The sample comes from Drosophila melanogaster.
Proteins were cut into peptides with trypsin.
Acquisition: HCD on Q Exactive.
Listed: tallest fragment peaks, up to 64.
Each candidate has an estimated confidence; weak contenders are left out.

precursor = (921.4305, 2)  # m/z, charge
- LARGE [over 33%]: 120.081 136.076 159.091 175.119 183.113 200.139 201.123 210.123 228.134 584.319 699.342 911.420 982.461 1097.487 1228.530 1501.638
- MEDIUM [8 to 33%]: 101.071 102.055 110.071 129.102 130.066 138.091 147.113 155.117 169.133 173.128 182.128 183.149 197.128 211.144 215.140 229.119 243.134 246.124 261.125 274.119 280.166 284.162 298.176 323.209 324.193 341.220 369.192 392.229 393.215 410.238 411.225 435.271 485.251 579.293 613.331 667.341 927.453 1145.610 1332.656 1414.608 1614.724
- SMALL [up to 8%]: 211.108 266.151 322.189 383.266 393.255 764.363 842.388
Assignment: QVISWMDAPDDVYFR (99%)
PTMs: none; Error: +0.6 ppm; Intensity explained: 70%; Bond coverage: 12 of 14; Neutral mass: 1840.846 Da; Stretches of unproven order: Q1-V2, P9-D10
Peak identities:
* 175.119 = y1
* 322.189 = y2
* 485.251 = y3
* 584.319 = y4
* 699.342 = y5
* 911.420 = y7
* 982.461 = y8
* 1097.487 = y9
* 1228.530 = y10
* 1414.608 = y11
* 1501.638 = y12
* 1614.724 = y13
* 228.134 = b2
* 341.220 = b3
* 210.123 = b2-H2O
* 211.108 = b2-NH3
* 323.209 = b3-H2O
* 324.193 = b3-NH3
* 410.238 = b4-H2O
* 411.225 = b4-NH3
* 842.388 = b7-H2O
* 101.071 = a1
* 200.139 = a2
* 173.128 = internal IS-CO
* 183.113 = internal IS-H2O
* 201.123 = internal IS
* 246.124 = internal SW-CO
* 274.119 = internal SW
* 120.081 = immonium F
* 136.076 = immonium Y
* 159.091 = immonium W